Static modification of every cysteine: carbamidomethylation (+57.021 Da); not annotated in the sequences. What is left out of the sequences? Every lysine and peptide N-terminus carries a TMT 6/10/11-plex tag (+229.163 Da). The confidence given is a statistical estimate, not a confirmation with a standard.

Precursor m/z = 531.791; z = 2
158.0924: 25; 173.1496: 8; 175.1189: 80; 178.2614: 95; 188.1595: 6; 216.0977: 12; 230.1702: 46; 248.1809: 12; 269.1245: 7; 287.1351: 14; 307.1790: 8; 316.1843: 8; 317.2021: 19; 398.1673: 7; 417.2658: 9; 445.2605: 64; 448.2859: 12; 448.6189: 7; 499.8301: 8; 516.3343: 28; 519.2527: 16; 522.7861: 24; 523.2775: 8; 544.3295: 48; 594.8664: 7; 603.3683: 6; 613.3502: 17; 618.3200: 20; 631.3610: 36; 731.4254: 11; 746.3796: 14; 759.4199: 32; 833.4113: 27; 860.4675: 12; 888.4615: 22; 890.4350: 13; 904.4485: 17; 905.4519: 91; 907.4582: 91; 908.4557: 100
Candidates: {"SQVSQER": "99%"}
Matched intensity: 52%
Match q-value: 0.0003
Order not shown by the fragments: none
Annotated peaks: 175.1189 -> y1, 519.2527 -> y4, 618.3200 -> y5, 746.3796 -> y6, 317.2021 -> b1, 445.2605 -> b2, 544.3295 -> b3, 631.3610 -> b4, 759.4199 -> b5, 888.4615 -> b6, 158.0924 -> y1-NH3, 287.1351 -> y2-NH3, 613.3502 -> b4-H2O, 417.2658 -> a2, 516.3343 -> a3, 603.3683 -> a4, 731.4254 -> a5, 860.4675 -> a6, 522.7861 -> precursor-H2O^2, 523.2775 -> precursor-NH3^2, 216.0977 -> SQ internal, 230.1702 -> intact tag

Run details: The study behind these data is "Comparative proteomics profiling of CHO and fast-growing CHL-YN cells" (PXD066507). The specimen is from Cricetulus griseus. Sample details: tmt channels: CHO-K1-IgG cells, CHL-YN-IgG cells, lung tissue (triplicates); fraction: 12. The digest was prepared with trypsin. Acquired on Orbitrap Fusion Lumos with HCD.